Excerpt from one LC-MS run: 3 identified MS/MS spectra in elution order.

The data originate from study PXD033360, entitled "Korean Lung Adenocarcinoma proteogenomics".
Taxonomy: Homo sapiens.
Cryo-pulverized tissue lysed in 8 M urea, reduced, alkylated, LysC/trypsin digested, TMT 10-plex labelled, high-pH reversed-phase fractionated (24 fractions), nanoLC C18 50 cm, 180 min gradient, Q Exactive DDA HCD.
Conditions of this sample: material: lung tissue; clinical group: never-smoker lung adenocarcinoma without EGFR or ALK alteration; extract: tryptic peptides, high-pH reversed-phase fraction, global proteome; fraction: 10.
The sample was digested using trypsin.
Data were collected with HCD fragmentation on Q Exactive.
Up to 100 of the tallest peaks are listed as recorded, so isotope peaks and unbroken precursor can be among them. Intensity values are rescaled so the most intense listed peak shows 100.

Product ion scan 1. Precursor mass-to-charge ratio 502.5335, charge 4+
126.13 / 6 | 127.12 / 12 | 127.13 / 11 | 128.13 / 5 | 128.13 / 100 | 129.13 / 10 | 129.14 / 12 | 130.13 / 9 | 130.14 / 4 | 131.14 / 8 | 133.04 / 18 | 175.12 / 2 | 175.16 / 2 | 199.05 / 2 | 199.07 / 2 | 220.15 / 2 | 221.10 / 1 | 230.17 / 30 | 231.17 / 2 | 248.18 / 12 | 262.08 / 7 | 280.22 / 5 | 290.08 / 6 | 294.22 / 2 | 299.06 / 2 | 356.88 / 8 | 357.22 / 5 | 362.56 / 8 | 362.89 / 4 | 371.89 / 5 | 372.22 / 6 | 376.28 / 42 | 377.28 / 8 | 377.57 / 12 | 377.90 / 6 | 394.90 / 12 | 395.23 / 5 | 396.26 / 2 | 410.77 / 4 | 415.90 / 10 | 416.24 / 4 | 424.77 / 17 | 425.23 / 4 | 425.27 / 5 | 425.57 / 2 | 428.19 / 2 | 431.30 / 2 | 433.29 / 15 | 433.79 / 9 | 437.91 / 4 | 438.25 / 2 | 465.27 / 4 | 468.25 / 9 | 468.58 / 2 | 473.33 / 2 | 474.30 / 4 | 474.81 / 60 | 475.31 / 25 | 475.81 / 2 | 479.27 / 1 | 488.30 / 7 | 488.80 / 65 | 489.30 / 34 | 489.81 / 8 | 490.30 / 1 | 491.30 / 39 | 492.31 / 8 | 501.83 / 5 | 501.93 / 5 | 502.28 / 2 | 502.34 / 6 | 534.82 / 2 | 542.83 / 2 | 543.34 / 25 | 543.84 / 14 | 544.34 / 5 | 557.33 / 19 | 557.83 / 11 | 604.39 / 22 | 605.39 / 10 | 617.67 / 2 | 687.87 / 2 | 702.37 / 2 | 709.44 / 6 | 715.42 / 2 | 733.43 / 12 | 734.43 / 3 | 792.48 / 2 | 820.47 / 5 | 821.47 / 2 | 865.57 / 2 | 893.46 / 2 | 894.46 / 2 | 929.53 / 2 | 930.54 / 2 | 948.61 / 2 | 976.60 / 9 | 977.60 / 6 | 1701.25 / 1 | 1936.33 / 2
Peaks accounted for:
126.13	tag reporter
127.12	tag reporter
127.13	tag reporter
128.13	tag reporter
128.13	tag reporter
129.13	tag reporter
129.14	tag reporter
130.13	tag reporter
130.14	tag reporter
131.14	tag reporter
133.04	immonium C(cam)
230.17	whole tag
231.17	whole tag iso1
262.08	C(+57.02)E-CO internal
290.08	C(+57.02)E internal
294.22	b1^2
371.89	b6^3
372.22	b6^3 iso1
376.28	y1
377.28	y1 iso1
396.26	b3^2
424.77	b4^2
425.23	b7^3
425.27	b4^2 iso1
425.57	b7^3 iso1
468.25	b8^3
468.58	b8^3 iso1
488.80	b5^2
489.30	b5^2 iso1
489.81	b5^2 iso2
491.30	y2
492.31	y2 iso1
557.33	b6^2
557.83	b6^2 iso1
604.39	y3
605.39	y3 iso1
715.42	y4-H2O
733.43	y4
734.43	y4 iso1
893.46	y5
894.46	y5 iso1
948.61	a5
976.60	b5
977.60	b5 iso1
Best hit: (+229.16)-K(+229.16)FGGQHC(+57.02)EIDK(+229.16) with an M+1 precursor
P(correct): 99%
Calculated mass: 2005.1024 Da; Matched intensity: 64%; Protein match: Urokinase-type plasminogen activator (PLAU, P00749); Order taken from the database: F2-G3

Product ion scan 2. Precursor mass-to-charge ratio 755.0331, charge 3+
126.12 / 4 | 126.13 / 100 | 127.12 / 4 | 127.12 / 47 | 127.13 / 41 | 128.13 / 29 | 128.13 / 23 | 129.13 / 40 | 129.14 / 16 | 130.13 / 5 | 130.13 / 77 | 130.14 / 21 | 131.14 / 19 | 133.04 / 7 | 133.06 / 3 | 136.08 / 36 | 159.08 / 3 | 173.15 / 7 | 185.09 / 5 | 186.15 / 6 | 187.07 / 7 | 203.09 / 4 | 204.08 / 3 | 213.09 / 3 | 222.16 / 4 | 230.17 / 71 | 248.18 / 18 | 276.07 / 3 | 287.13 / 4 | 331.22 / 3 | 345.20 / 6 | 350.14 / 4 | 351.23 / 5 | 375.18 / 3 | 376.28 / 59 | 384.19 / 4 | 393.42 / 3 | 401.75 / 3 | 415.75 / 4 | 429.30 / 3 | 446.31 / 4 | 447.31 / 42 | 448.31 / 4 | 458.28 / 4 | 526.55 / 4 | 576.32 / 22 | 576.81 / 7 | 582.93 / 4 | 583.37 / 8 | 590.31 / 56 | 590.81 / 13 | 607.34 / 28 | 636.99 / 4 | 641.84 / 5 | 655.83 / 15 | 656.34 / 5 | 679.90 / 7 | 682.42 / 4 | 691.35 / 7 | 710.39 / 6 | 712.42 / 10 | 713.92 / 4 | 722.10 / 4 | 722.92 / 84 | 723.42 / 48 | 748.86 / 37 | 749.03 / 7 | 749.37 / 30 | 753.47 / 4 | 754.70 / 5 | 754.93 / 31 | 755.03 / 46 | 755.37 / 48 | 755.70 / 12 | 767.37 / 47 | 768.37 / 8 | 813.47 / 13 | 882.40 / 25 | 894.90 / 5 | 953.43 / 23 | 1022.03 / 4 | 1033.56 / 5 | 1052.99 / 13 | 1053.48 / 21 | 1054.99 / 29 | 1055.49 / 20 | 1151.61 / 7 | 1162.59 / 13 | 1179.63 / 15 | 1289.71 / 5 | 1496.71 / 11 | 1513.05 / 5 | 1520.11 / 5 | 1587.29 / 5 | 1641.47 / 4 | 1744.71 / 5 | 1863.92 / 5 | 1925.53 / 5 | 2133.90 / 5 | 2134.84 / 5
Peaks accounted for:
126.12	tag reporter
126.13	tag reporter
127.12	tag reporter
127.12	tag reporter
127.13	tag reporter
128.13	tag reporter
128.13	tag reporter
129.13	tag reporter
129.14	tag reporter
130.13	tag reporter
130.13	tag reporter
130.14	tag reporter
131.14	tag reporter
133.04	immonium C(cam)
136.08	immonium Y
159.08	GE-CO internal
187.07	GE internal
203.09	MA internal
230.17	whole tag
276.07	DC(+57.02) internal
331.22	b1
350.14	YGE internal
376.28	y1
384.19	y4^2
415.75	b5^2
429.30	y2-H2O
447.31	y2
448.31	y2 iso1
583.37	b3-NH3
590.31	b8^2
590.81	b8^2 iso1
607.34	y3
655.83	b9^2
656.34	b9^2 iso1
691.35	b10^2
712.42	b4-NH3
748.86	b11^2
749.03	prec-H2O^3
749.37	y4-H2O
755.03	prec^3
755.37	prec^3 iso1
755.70	prec^3 iso2
767.37	y4
768.37	y4 iso1
813.47	b5-NH3
882.40	y5
953.43	y6
1033.56	b7-NH3
1162.59	b8-NH3
1179.63	b8
1496.71	b11
Best hit: (+229.16)-TLRETYGEMADC(+57.02)C(+57.02)AK(+229.16)
P(correct): 99%
Calculated mass: 2262.0849 Da; Matched intensity: 71%; Protein match: Albumin (ALB, P02768); Specificity: one end was not made by the enzyme; Order taken from the database: L2-T5, Y6-E8

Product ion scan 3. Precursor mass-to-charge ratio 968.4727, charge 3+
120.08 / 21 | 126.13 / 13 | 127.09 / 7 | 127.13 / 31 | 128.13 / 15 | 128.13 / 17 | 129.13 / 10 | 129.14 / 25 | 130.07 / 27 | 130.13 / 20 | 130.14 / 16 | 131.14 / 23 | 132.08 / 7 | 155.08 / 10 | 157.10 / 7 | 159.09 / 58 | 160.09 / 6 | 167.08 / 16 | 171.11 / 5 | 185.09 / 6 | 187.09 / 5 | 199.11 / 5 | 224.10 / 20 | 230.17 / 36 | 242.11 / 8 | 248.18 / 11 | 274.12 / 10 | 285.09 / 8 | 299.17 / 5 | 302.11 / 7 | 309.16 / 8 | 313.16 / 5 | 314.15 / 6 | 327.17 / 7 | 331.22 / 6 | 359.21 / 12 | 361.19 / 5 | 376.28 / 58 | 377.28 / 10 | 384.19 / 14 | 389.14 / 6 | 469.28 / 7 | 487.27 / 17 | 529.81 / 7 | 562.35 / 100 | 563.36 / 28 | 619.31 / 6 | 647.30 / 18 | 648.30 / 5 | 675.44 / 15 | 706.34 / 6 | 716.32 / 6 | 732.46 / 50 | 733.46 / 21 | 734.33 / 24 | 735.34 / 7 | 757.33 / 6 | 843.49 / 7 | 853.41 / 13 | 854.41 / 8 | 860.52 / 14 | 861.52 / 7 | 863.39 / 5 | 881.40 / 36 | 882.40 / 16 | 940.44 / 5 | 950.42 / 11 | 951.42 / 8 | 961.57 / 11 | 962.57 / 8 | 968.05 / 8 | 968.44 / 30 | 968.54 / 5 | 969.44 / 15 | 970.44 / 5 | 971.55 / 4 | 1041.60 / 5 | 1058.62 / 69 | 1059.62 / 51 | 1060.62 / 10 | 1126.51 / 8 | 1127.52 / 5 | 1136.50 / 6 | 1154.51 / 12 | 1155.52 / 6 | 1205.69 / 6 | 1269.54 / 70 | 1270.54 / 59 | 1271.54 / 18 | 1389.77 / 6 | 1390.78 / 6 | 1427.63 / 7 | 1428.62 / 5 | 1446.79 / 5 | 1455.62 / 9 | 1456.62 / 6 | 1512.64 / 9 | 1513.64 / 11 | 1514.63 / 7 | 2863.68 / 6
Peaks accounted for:
120.08	immonium F
126.13	tag reporter
127.09	GP-CO internal
127.13	tag reporter
128.13	tag reporter
128.13	tag reporter
129.13	tag reporter
129.14	tag reporter
130.13	tag reporter
130.14	tag reporter
131.14	tag reporter
155.08	GP internal
157.10	PS-CO internal
159.09	immonium W
160.09	immonium W iso1
167.08	PS-H2O internal
171.11	GI internal
185.09	PS internal
199.11	PT internal
224.10	GPS-H2O internal
230.17	whole tag
242.11	GPS internal
274.12	SW internal
299.17	QGI internal
302.11	WD internal
309.16	PTQ-H2O internal
327.17	PTQ internal
331.22	a1
359.21	b1
376.28	y1
377.28	y1 iso1
384.19	PTQG internal
389.14	SWD internal
487.27	b2
529.81	y7^2
562.35	y2
563.36	y2 iso1
619.31	a3
647.30	b3
648.30	b3 iso1
675.44	y3
706.34	a4
716.32	b4-H2O
732.46	y4
733.46	y4 iso1
734.33	b4
735.34	b4 iso1
843.49	y5-NH3
853.41	a5
854.41	a5 iso1
860.52	y5
861.52	y5 iso1
863.39	b5-H2O
881.40	b5
882.40	b5 iso1
950.42	b6-H2O
951.42	b6-H2O iso1
961.57	y6
962.57	y6 iso1
1058.62	y7
1059.62	y7 iso1
1060.62	y7 iso2
1126.51	a7
1127.52	a7 iso1
1136.50	b7-H2O
1154.51	b7
1155.52	b7 iso1
1205.69	y8
1269.54	b8
1270.54	b8 iso1
1271.54	b8 iso2
1389.77	y10
1390.78	y10 iso1
1427.63	a9
1428.62	a9 iso1
1446.79	y11
1455.62	b9
1456.62	b9 iso1
1512.64	b10
1513.64	b10 iso1
1514.63	b10 iso2
Best hit: (+229.16)-EQC(+57.02)SFSWDWGPSFPTQGIWK(+229.16) with an M+2 precursor
P(correct): 99%
Calculated mass: 2900.3998 Da; Matched intensity: 89%; Protein match: Beta-mannosidase (MANBA, O00462); Order taken from the database: S6-W7, P11-S12